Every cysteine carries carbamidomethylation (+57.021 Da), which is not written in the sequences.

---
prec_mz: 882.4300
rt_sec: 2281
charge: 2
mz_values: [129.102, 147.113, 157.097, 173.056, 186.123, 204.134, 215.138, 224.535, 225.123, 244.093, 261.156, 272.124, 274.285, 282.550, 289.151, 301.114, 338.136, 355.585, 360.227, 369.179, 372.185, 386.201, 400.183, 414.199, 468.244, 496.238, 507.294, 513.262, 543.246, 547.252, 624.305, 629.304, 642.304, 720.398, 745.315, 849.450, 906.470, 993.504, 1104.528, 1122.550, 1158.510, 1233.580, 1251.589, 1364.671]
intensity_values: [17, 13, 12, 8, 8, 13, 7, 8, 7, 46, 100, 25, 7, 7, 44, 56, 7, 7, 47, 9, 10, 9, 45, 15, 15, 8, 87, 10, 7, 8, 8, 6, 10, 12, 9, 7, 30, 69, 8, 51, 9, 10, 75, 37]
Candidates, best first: {"VGDQLEESGENVFVGGK": "confident"}
Calculated monoisotopic mass: 1762.8374 Da | Precursor neutral mass: 1762.845 Da | Residues the ladder does not order: V1-G2, N11-V12
Annotation: [(129.102, "a2"), (147.113, "y1"), (157.097, "b2"), (173.056, "GD internal"), (186.123, "y2-H2O"), (204.134, "y2"), (244.093, "DQ internal"), (261.156, "y3"), (272.124, "b3"), (301.114, "GDQ internal"), (360.227, "y4"), (400.183, "b4"), (414.199, "GDQL internal"), (496.238, "b5-NH3"), (507.294, "y5"), (513.262, "b5"), (624.305, "b6-H2O"), (642.304, "b6"), (720.398, "y7"), (849.450, "y8"), (906.470, "y9"), (993.504, "y10"), (1104.528, "y11-H2O"), (1122.550, "y11"), (1233.580, "y12-H2O"), (1251.589, "y12"), (1364.671, "y13")]

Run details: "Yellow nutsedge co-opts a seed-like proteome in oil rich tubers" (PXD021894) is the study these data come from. Sample details: organism: Cyperus esculentus var. sativus. Proteolysis: trypsin. How were the spectra acquired? On Q Exactive HF, using HCD.